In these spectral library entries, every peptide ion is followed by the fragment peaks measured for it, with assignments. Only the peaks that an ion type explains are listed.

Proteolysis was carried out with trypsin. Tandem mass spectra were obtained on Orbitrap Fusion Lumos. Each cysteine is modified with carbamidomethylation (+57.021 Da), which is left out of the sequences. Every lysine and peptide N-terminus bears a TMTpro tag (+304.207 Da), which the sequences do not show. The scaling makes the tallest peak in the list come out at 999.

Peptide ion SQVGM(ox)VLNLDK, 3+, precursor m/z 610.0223
200.139 84 QV-CO internal
205.063 85 GM(ox) internal
228.134 100 QV internal
304.131 60 VGM(ox) internal
305.214 135 cleaved tag
392.245 98 b1
451.319 677 y1
502.293 45 b2-H2O
520.304 587 b2
548.335 35 y2-H2O
566.346 829 y2
591.379 68 a3
619.371 327 b3
676.393 999 b4
679.430 307 y3
759.430 211 b5-CH4SO
775.462 26 y4-H2O
776.448 133 y4-NH3
793.472 405 y4
823.428 741 b5
858.497 86 b6-CH4SO
889.527 56 y5-NH3
894.504 53 a6
906.554 100 y5
922.496 259 b6
988.594 24 y6-NH3
Probability correct: 0.99

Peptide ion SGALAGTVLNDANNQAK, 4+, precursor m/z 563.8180
159.076 20 GT internal
228.134 32 LN internal
229.093 28 NN internal
230.077 75 ND internal
301.114 86 NDA internal
305.214 79 cleaved tag
317.198 107 y3-NH3++
343.161 87 LND internal
392.248 34 b1
449.268 101 b2
451.320 821 y1
492.310 115 a3
520.305 883 b3
522.357 813 y2
605.394 81 a4
633.389 999 b4
650.416 141 y3
704.426 320 b5
747.430 48 y4-NH3
761.447 198 b6
764.459 83 y4
834.501 24 a7
844.485 267 b7-H2O
861.477 58 y5-NH3
862.494 134 b7
878.504 56 y5
943.557 59 b8-H2O
949.541 22 y6
961.566 36 b8
1056.640 18 b9-H2O
1064.571 20 y7
Probability correct: 0.99

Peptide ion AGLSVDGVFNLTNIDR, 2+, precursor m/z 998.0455
175.118 256 y1
262.118 31 FN internal
290.145 34 y2
305.214 67 cleaved tag
348.257 71 a1
376.251 234 b1
386.201 32 y3-NH3
403.230 26 y3
433.272 154 b2
500.243 41 y4-NH3
517.271 51 y4
518.362 105 a3
546.356 201 b3
615.380 32 b4-H2O
618.323 82 y5
633.386 167 b4
714.444 38 b5-H2O
731.399 59 y6
732.454 56 b5
828.420 35 y7-NH3
845.447 55 y7
847.483 301 b6
904.505 104 b7
989.034 108 prec-H2O++
992.517 114 y8
1003.574 190 b8
1091.578 29 y9
1130.588 28 y10-H2O
1148.602 999 y10
1150.633 47 b9
1246.608 23 y11-NH3
1263.630 177 y11
1264.681 83 b10
1362.698 64 y12
1377.761 30 b11
1449.731 180 y13
1562.817 57 y14
1602.803 25 y15-NH3
1619.833 223 y15
Probability correct: 0.99

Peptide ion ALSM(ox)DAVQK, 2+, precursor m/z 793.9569
305.214 95 cleaved tag
348.256 46 a1
375.248 39 y4++
376.251 191 b1
451.320 155 y1
461.342 44 a2
489.336 139 b2
548.371 52 a3
576.367 95 b3
579.379 194 y2
678.445 73 y3
749.484 182 y4
761.957 999 prec-CH4SO++
774.434 133 b5-CH4SO
838.432 74 b5
845.468 93 b6-CH4SO
944.536 130 b7-CH4SO
980.540 43 a7
1008.530 51 b7
1034.579 80 y7-CH4SO
1072.594 48 b8-CH4SO
1136.584 44 b8
1147.659 65 y8-CH4SO
Probability correct: 0.99

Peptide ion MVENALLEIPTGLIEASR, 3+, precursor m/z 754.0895
227.174 38 LL internal
243.133 104 LE internal
244.091 37 EN internal
333.187 75 y3
369.213 39 IPTG internal
436.255 63 b1
462.227 42 y4
472.265 51 y9++
507.323 34 a2
535.323 124 b2
664.365 180 b3
745.417 125 y7
778.407 251 b4
846.467 68 y8
849.446 699 b5
925.503 59 y9-H2O
926.495 50 y9-NH3
943.519 999 y9
962.529 281 b6
1056.603 82 y10
1057.607 100 b7-H2O
1185.646 93 y11
1204.655 105 b8
Probability correct: 0.99

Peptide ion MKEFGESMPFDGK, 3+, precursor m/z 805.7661
305.214 282 cleaved tag
434.247 204 y5++
436.255 216 b1
451.320 541 y1
499.307 135 b3++
508.347 602 y2
623.368 496 y3
665.867 547 b6++
709.384 768 b7++
766.401 298 b8-NH3++
770.437 232 y4
774.905 392 b8++
867.490 999 y5
954.483 156 b11++
1085.568 169 y7
1548.792 172 b8
Probability correct: 0.99